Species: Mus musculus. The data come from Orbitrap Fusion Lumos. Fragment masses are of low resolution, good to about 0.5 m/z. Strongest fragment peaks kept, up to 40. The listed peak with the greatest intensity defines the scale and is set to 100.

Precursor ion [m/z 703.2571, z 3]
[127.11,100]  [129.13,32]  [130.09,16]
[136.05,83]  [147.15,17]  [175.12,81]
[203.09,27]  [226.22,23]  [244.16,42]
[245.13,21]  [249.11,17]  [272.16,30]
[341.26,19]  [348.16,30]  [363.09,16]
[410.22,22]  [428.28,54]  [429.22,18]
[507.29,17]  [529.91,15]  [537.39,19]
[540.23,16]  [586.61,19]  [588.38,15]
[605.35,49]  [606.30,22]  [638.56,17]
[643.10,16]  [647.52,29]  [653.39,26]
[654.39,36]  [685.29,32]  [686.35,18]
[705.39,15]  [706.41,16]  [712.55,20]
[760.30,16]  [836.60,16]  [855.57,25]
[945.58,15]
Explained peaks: nothing assigned
Match: no confident match
Neutral mass: 2106.749 Da